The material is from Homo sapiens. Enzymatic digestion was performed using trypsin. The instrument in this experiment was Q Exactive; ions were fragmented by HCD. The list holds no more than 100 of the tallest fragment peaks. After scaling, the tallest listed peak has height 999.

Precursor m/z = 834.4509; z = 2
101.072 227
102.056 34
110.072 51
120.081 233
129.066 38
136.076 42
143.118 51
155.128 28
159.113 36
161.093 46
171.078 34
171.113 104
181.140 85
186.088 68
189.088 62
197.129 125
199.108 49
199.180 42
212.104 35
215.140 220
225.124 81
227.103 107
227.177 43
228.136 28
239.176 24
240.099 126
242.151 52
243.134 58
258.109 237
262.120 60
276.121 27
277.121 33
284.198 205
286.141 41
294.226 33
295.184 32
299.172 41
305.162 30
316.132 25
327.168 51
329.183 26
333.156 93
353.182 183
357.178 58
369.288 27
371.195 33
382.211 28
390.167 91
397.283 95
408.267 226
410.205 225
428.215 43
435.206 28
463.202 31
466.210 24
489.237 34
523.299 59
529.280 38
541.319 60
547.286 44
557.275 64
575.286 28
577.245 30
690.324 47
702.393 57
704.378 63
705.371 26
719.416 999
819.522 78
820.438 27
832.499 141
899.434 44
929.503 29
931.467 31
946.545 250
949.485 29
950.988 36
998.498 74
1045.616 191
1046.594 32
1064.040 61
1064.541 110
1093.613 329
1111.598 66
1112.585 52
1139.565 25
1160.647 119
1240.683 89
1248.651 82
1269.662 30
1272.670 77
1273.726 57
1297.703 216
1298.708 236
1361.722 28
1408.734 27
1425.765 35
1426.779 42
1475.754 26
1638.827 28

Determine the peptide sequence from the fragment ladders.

The precursor m/z of 834.4509 at charge 2+ translates to a neutral mass of 1666.887 Da.

y ions in order from the C-terminus, measured from water plus a proton (19.018):
y1 181.140: +162.122 = R(+6.02)
y2 294.226: +113.086 = L/I
y3 408.267: +114.041 = N
y4 523.299: +115.032 = D
y6 719.416: +196.117 = a gap that could be P + V
y7 832.499: +113.083 = L/I
y8 946.545: +114.046 = N
y9 1093.613: +147.068 = F
y10 1240.683: +147.070 = F
y11 1297.703: +57.020 = G
y12 1425.765: +128.062 = Q
Delta (MH+ - last y): 242.13 = a gap that could be E + L/I, or K + N

b series from the N-terminal end, starting value H+ (1.007):
b2 243.134: +242.127 = a gap that could be E + L/I, or K + N
b3 371.195: +128.061 = Q
b4 428.215: +57.020 = G
b5 575.286: +147.071 = F
b ion 949.485: +374.199 = a gap (residues unknown)

These singly charged ions give only part of the sequence: [gap 242.127]QGFFNL[gap 196.117]DNLR(+6). Each L may be isoleucine.

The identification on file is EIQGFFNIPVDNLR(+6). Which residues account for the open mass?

242.127 = EI (calculated 242.127)
196.117 = PV (calculated 196.121)
The whole peptide comes to 1666.877 Da, against 1666.887 measured.

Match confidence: 0.99
Peak assignments: 101.072 (Q immonium), 102.056 (a1), 120.081 (F immonium), 181.140 (y1), 186.088 (int(QG)), 197.129 (int(PV)), 215.140 (a2), 225.124 (b2-H2O), 228.136 (int(NI)), 242.151 (int(IQ)), 243.134 (b2), 262.120 (int(FN)), 294.226 (y2), 299.172 (int(IQG)), 333.156 (int(QGF)), 353.182 (b3-H2O), 371.195 (b3), 408.267 (y3), 410.205 (b4-H2O), 428.215 (b4), 466.210 (int(GFFN)), 523.299 (y4), 547.286 (a5), 557.275 (b5-H2O), 575.286 (b5), 702.393 (y6-NH3), 704.378 (y12-H2O^2), 719.416 (y6), 832.499 (y7), 931.467 (b8-H2O), 946.545 (y8), 949.485 (b8), 1093.613 (y9), 1240.683 (y10), 1297.703 (y11), 1298.708 (y11 M+1), 1408.734 (y12-NH3), 1425.765 (y12), 1426.779 (y12 M+1)